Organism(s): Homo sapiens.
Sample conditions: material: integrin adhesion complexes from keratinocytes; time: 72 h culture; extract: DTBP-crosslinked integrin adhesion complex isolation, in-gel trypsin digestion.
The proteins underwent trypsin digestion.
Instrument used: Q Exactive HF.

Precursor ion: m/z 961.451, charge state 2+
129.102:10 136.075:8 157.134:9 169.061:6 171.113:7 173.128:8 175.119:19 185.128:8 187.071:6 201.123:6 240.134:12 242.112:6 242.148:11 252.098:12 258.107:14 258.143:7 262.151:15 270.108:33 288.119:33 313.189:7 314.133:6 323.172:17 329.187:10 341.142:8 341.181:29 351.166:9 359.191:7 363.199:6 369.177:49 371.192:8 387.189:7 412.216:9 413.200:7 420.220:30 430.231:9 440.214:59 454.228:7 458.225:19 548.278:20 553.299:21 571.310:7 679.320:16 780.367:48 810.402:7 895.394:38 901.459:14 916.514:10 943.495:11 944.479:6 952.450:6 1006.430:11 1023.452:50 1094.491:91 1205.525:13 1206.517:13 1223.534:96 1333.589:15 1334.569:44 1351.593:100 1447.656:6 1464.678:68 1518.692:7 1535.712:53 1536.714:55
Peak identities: y12 at 1351.593 | y11 at 1223.534 | y10 at 1094.491 | y13 at 1464.678 | b5-H2O at 440.214 | y14 M+1 at 1536.714 | y14 at 1535.712 | y9 at 1023.452 | b4-H2O at 369.177 | y7 at 780.367 | y12-NH3 at 1334.569 | y8 at 895.394 | b3-H2O at 270.108 | b3 at 288.119 | y4 at 420.220 | b6-H2O at 553.299 | y5 at 548.278 | b5 at 458.225 | y1 at 175.119 | y6 at 679.320 | y12-H2O at 1333.589 | y2 at 262.151 | internal QE at 258.107 | y11-NH3 at 1206.517 | y11-H2O at 1205.525 | internal GTV-H2O at 240.134 | internal LQ at 242.148 | y9-NH3 at 1006.430 | internal AL-CO at 157.134 | a5 at 430.231 | internal TV-CO at 173.128 | internal AL at 185.128 | internal LQE at 371.192 | b8-H2O at 810.402 | b6 at 571.310 | a4 at 359.191 | y14-NH3 at 1518.692 | b4 at 387.189 | internal ALQ at 313.189 | internal GTV at 258.143 | internal VA at 171.113 | b2 at 187.071 | b2-H2O at 169.061 | y3 at 363.199 | y13-NH3 at 1447.656 | internal TV at 201.123 | precursor-H2O++ at 952.450
Top hit: Q[Deamidated]GTVALQEAQDTMQGTSR (99%)
Mods: deamidation on Q1
Molecular formula: C76H128N24O32S
Calculated mass: 1920.8847 Da
Explained intensity: 87%
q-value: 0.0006
Organism: Homo sapiens
Precursor neutral mass: 1920.887 Da
Stretches of unproven order: Q1-G2